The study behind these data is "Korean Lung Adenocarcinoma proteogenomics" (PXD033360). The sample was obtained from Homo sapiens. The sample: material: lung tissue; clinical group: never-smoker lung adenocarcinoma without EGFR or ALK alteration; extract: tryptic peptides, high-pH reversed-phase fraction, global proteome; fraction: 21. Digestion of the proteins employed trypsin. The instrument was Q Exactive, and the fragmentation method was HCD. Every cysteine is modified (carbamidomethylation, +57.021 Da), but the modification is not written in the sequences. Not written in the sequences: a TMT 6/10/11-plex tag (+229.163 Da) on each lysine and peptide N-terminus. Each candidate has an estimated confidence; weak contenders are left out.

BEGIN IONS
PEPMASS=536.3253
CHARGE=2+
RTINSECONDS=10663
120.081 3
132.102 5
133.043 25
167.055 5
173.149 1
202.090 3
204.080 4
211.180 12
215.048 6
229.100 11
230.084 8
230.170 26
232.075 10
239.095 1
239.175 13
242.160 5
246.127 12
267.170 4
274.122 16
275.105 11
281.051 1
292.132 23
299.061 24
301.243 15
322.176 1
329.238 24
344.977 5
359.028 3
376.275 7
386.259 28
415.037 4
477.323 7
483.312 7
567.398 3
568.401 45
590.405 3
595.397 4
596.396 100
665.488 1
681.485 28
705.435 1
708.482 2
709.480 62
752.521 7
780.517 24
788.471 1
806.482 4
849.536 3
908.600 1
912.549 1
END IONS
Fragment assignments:
* 132.102 = y1 +I
* 292.132 = y2 +C
* 329.238 = b1 +V
* 386.259 = b2 +G
* 483.312 = b3 +P
* 596.396 = b4 +L
* 709.480 = b5 +L
* 780.517 = b6 +A
* 274.122 = y2-H2O
* 301.243 = a1
* 568.401 = a4
* 681.485 = a5
* 752.521 = a6
* 204.080 = internal AC-CO
* 232.075 = internal AC
* 133.043 = imm C(cam)
* 230.170 = intact tag
Candidates:
#1 VGPLLACI | 50%
#2 VGPLLACL | 50%
Neutral mass: 1070.636 Da